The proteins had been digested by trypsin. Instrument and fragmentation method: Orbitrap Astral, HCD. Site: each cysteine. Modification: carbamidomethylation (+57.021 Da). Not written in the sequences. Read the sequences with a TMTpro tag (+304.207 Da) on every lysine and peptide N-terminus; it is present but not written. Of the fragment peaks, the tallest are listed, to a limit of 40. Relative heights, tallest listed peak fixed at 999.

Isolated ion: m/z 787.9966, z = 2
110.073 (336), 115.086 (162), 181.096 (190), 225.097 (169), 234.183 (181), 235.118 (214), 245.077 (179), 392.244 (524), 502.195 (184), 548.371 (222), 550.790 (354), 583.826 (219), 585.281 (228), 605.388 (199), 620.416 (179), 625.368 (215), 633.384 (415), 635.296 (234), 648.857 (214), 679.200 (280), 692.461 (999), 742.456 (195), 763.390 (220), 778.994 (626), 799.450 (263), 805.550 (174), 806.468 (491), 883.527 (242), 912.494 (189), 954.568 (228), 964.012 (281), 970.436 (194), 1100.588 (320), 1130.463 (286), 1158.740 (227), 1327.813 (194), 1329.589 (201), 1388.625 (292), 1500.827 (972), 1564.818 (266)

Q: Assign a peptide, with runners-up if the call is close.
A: SIQHLALGK, 98%

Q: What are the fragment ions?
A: 692.46 (y_4); 805.55 (y_5 +L); 392.24 (b_1 +S); 633.38 (b_3 +IQ); 883.53 (b_5 +HL); 954.57 (b_6 +A); 605.39 (a_3); 778.99 (p-H2O^2+); 110.07 (immonium H)

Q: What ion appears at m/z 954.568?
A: The identity of the m/z 954.568 peak is b_6: the first 6 residues (SIQHLA), charge 1+.

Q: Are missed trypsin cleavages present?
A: It has none.

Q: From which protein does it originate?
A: F-actin-uncapping protein LRRC16A (CARMIL1, Q5VZK9), residues 510 to 518.

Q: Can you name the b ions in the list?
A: b1, b3, b5 and b6.